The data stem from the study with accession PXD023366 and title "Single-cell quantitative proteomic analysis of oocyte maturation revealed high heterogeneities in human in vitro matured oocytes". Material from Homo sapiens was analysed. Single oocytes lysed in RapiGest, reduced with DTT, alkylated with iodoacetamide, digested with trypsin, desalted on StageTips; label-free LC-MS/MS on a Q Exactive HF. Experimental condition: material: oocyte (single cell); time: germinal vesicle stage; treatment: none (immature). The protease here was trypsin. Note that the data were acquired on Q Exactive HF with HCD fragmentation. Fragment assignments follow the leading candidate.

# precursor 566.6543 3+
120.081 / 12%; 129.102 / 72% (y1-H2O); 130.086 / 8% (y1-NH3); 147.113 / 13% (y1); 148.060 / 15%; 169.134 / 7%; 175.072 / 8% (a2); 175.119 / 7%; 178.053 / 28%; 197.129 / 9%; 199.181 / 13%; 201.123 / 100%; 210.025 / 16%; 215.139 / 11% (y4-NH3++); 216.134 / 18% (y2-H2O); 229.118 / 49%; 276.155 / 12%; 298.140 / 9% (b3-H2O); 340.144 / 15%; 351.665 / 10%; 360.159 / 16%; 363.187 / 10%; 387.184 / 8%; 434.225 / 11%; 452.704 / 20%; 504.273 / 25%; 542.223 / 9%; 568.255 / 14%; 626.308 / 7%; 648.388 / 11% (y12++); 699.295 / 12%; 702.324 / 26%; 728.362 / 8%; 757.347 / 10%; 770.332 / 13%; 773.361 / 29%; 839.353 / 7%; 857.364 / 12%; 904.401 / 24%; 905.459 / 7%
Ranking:
1) N[Deamidated]SLSPVQATQKPLVSK, 55%
2) none of these, 45%
Precursor neutral mass: 1696.941 Da